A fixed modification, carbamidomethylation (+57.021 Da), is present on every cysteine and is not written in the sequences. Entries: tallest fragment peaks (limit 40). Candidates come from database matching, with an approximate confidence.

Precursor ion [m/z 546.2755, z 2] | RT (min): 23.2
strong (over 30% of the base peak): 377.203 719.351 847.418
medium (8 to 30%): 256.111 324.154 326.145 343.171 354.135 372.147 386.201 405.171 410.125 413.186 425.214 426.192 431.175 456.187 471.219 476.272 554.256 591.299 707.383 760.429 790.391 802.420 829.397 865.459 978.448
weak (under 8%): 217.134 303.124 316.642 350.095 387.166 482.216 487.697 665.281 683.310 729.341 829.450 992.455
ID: LMGAGADVTEK
Conf.: very strong, 99%
Modified residues: none; Elemental formula: C45H78N12O17S; Calculated monoisotopic mass: 1090.5329 Da; Error: +3.3 ppm; Backbone bonds with an ion: 7 of 10; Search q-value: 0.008; Precursor neutral mass: 1090.536 Da; Residues whose order the peaks leave open: G5-A6, T9-K11
Peaks accounted for: 217.134 is a2, 377.203 is y3, 476.272 is y4, 591.299 is y5, 719.351 is y7, 790.391 is y8, 829.397 is y9-H2O, 847.418 is y9, 978.448 is y10

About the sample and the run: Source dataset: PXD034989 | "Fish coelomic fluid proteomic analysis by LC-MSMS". Digestion of the proteins employed trypsin. The measurements were made on timsTOF Pro.